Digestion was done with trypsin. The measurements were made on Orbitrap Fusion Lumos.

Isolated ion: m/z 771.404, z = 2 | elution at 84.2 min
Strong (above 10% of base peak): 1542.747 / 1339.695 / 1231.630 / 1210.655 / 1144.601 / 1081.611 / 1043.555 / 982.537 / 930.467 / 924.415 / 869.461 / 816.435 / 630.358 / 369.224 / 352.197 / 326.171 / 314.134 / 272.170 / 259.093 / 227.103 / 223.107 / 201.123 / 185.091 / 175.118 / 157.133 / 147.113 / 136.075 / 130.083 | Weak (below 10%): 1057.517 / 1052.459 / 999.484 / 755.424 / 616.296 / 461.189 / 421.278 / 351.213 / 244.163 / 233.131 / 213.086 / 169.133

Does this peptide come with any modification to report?
The answer is yes: carbamidomethylation on C8.

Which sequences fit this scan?
TTEEVLNC[+57.0215]ILPPR
Certainty: very high, 99%

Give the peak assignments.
{"y1": 175.118, "b2-18": 185.091, "int(EE)": 259.093, "y2": 272.170, "b3-18": 314.134, "y3-18": 351.213, "y3-17": 352.197, "y3": 369.224, "int(ILPP)": 421.278, "b4": 461.189, "y6": 755.424, "y7": 869.461, "y8": 982.537, "y9": 1081.611, "y10": 1210.655, "y11": 1339.695}

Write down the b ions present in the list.
b4.

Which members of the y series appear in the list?
y1, y2, y3, y6, y7, y8, y9, y10 and y11.

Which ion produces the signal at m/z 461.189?
At m/z 461.189 the ion is b4, which denotes the first 4 residues (TTEE), charge 1+.